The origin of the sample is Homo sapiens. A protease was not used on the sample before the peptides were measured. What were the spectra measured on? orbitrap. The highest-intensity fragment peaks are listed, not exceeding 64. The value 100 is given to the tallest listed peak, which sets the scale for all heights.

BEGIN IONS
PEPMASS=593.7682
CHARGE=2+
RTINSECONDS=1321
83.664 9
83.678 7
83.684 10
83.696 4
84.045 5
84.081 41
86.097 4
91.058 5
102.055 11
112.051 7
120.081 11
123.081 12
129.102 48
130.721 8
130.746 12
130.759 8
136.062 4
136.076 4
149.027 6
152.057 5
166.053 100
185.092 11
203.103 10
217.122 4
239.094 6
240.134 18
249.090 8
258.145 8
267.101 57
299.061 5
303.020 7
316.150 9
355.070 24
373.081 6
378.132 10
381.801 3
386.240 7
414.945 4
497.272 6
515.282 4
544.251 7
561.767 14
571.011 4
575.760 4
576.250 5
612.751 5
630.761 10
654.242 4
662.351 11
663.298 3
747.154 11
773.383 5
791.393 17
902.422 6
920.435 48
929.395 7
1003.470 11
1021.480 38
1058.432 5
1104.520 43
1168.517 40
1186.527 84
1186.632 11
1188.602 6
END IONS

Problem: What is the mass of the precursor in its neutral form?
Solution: Applying (m/z − 1.00728) × 2 yields 1185.522 Da.

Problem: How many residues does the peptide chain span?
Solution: Length: 9 residues.

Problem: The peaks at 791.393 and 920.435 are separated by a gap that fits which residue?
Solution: For a gap of 129.042, the match is glutamate (E), with residue mass 129.043.

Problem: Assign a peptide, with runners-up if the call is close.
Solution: KEKEFEETM(ox)
Confidence in the match: 99%

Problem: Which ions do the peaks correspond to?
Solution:
166.05  y1
267.10  y2
929.40  y7
1058.43  y8
258.15  b2
386.24  b3
515.28  b4
662.35  b5
791.39  b6
920.44  b7
1021.48  b8
203.10  y2-CH4SO
249.09  y2-H2O
378.13  y3-H2O
654.24  y5-H2O
240.13  b2-H2O
497.27  b4-H2O
773.38  b6-H2O
902.42  b7-H2O
1003.47  b8-H2O
561.77  precursor-CH4SO^2+
1186.53  precursor
84.05  immonium E-H2O
84.08  immonium K-NH3
102.06  immonium E
120.08  immonium F

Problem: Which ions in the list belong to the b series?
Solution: b2, b3, b4, b5, b6, b7 and b8.

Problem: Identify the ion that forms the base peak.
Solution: That peak, m/z 166.053, is y1: the last residue (M), charge 1+.